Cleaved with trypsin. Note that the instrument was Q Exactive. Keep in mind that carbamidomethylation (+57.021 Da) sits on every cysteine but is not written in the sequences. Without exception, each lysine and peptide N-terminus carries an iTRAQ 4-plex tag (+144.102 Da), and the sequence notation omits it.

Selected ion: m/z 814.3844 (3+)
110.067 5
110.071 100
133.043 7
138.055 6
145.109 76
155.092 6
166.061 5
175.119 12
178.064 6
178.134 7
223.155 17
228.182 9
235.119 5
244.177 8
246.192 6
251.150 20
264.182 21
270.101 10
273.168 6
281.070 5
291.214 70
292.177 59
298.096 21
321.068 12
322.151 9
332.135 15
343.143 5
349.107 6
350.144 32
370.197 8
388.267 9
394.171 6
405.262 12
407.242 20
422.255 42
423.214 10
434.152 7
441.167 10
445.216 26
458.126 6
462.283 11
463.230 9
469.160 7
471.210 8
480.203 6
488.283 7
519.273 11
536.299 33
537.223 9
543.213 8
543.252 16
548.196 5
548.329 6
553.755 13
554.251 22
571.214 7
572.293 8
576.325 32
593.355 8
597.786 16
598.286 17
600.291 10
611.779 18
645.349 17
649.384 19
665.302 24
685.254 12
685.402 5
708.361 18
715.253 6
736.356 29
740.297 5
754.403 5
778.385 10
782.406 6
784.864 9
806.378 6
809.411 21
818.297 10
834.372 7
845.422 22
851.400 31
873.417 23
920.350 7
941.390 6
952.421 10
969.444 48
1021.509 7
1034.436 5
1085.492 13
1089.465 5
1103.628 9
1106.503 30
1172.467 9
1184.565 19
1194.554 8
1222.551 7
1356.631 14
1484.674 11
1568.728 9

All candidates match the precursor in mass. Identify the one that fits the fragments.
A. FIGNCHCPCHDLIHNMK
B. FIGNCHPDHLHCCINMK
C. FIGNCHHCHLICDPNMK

FIGNCHPDHLHCCINMK, option B. Match counts for b and y ions: 11 for A, 21 for B and 12 for C.

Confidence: 0.99
Annotation: {"y(1)": 291.214, "y(2)": 422.255, "y(3)": 536.299, "y(4)": 649.384, "y(5)": 809.411, "y(6)": 969.444, "y(7)": 1106.503, "y(7)^2+": 553.755, "y(9)": 1356.631, "y(11)": 1568.728, "y(11)^2+": 784.864, "b(1)": 292.177, "b(2)": 405.262, "b(3)": 462.283, "b(4)": 576.325, "b(5)": 736.356, "b(6)": 873.417, "b(8)": 1085.492, "b(8)^2+": 543.252, "b(9)": 1222.551, "b(9)^2+": 611.779, "y(3)-NH3": 519.273, "y(6)-NH3": 952.421, "y(7)-NH3": 1089.465, "a(1)": 264.182, "a(4)": 548.329, "a(5)": 708.361, "a(6)": 845.422, "a(9)": 1194.554, "int. HL-CO": 223.155, "int. HP": 235.119, "int. HL": 251.150, "int. CH-CO": 270.101, "int. CH": 298.096, "int. CC": 321.068, "int. HPD": 350.144, "int. CCI": 434.152, "int. HCC": 458.126, "int. PDHL": 463.230, "int. GNCH": 469.160, "int. CCIN": 548.196, "int. LHCC": 571.214, "int. PDHLH": 600.291, "imm(H)": 110.071, "imm(C(cam))": 133.043, "intact tag": 145.109}